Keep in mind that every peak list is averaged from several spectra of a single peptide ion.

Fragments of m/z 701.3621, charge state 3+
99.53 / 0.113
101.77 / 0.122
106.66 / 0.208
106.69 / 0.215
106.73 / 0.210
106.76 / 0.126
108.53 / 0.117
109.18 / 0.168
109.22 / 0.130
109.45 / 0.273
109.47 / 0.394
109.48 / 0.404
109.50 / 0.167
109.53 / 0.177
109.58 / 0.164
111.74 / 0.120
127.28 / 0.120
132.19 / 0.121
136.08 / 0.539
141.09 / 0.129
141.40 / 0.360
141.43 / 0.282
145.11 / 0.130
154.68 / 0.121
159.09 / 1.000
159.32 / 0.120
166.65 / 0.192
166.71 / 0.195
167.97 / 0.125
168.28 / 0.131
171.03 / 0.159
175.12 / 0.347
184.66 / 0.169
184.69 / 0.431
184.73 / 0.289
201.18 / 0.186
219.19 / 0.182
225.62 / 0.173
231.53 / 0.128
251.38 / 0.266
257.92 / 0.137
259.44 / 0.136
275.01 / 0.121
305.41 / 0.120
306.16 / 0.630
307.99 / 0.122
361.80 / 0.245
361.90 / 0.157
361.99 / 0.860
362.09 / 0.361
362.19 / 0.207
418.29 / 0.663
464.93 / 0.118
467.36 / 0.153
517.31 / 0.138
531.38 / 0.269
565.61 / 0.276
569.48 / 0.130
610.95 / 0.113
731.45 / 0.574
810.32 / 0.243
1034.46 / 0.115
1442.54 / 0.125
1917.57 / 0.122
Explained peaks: imm W 159.09 | b1 418.29 | y2 306.16 | b4 731.45 | imm Y 136.08 | y1 175.12 | b2 531.38 | y8 810.32
Best hit: (+304.21)-IIAEYIWVGGSGMDMR, 0.90
Monoisotopic mass: 2101.0643 Da
Share of listed intensity explained: 28%
Bonds covered: 6 of 15
Order taken from the database: A3-E4, Y5-V8, G9-D14

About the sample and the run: Derived from Arabidopsis thaliana. Fragmentation technique: HCD.